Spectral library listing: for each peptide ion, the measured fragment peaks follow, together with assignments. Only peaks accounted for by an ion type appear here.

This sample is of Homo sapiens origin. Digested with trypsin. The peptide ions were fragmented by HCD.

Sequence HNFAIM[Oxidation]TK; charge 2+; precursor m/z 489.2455
-----
110.071:100 [imm(H)]
120.080:24 [imm(F)]
129.102:21 [y1-H2O+]
130.085:6 [y1-NH3+]
147.112:18 [y1+]
224.113:4 [a2+]
230.148:4 [y2-H2O+]
235.081:7 [b2-NH3+]
248.159:13 [y2+]
252.108:33 [b2+]
262.118:3 [internal-NF]
331.196:6 [y3-CH4SO+]
333.154:6 [internal-NFA]
381.162:4 [b3-H2O+]
395.194:13 [y3+]
399.176:7 [b3+]
444.282:2 [y4-CH4SO+]
446.240:2 [internal-NFAI]
453.188:2 [b4-NH3+]
457.246:44 [parent-CH4SO++]
470.213:12 [b4+]
479.229:2 [internal-FAIM[Oxidation]]
480.239:7 [parent-H2O++]
480.735:11 [parent-NH3++]
508.279:5 [y4+]
515.315:4 [y5-CH4SO+]
555.299:4 [a5+]
579.317:8 [y5+]
583.297:13 [b5+]
662.385:12 [y6-CH4SO+]
666.330:4 [b6-CH4SO+]
726.383:18 [y6+]
730.331:6 [b6+]
776.427:18 [y7-CH4SO+]
840.424:22 [y7+]
-----
Assignment confidence: 99%

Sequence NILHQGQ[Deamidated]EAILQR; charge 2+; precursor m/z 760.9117
-----
110.072:41 [imm(H)]
175.120:16 [y1+]
200.140:59 [a2+]
211.109:4 [b2-NH3+]
223.156:10 [internal-LH-CO]
228.135:61 [b2+]
251.151:27 [internal-LH]
266.126:19 [internal-HQ]
286.152:5 [y2-NH3+]
303.179:9 [y2+]
341.220:22 [b3+]
379.211:12 [internal-LHQ]
399.236:5 [y3-NH3+]
416.263:17 [y3+]
450.285:13 [a4+]
461.254:5 [b4-NH3+]
478.280:34 [b4+]
529.349:6 [y4+]
581.804:4 [y10-H2O++]
582.303:4 [y10-H2O++ 13C]
589.314:4 [b5-NH3+]
590.811:85 [y10++]
600.386:20 [y5+]
606.339:23 [b5+]
638.842:9 [y11-NH3++]
647.353:39 [y11++]
663.360:4 [b6+]
703.895:6 [y12++]
729.430:16 [y6+]
751.913:7 [parent-H2O++]
752.405:35 [parent-NH3++]
792.403:5 [b7+]
858.472:11 [y7+]
915.495:100 [y8+]
921.445:5 [b8+]
992.487:6 [b9+]
1025.544:15 [y9-H2O+]
1026.534:29 [y9-NH3+]
1043.555:87 [y9+]
1105.570:8 [b10+]
1163.593:3 [y10-NH3+]
1180.614:74 [y10+]
1218.649:5 [b11+]
1293.699:21 [y11+]
-----
Assignment confidence: 99%

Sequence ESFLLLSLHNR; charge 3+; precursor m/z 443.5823
-----
102.056:7 [a1+]
110.072:6 [imm(H)]
120.081:100 [imm(F)]
173.129:10 [internal-LS-CO]
175.119:14 [y1+]
189.087:7 [a2+]
199.072:9 [b2-H2O+]
199.181:43 [internal-LL-CO]
201.124:5 [internal-LS]
207.113:10 [internal-SF-CO]
213.614:12 [y3++]
217.082:4 [b2+]
227.176:23 [internal-LL]
233.165:20 [internal-FL-CO]
235.108:6 [internal-SF]
261.161:11 [internal-FL]
270.156:11 [y4++]
289.162:11 [y2+]
296.198:5 [internal-LLS-H2O]
313.673:28 [y5++]
314.208:3 [internal-LLS]
338.183:2 [internal-SLH]
346.140:5 [b3-H2O+]
348.193:3 [internal-SFL]
361.210:3 [y6-H2O++]
370.215:33 [y6++]
374.245:3 [internal-FLL]
409.195:3 [y3-NH3+]
426.221:28 [y3+]
426.757:22 [y7++]
459.224:4 [b4-H2O+]
483.299:7 [y8++]
539.306:19 [y4+]
608.327:3 [y5-H2O+]
609.310:5 [y5-NH3+]
626.338:88 [y5+]
722.400:3 [y6-NH3+]
739.422:41 [y6+]
852.506:15 [y7+]
-----
Assignment confidence: 99%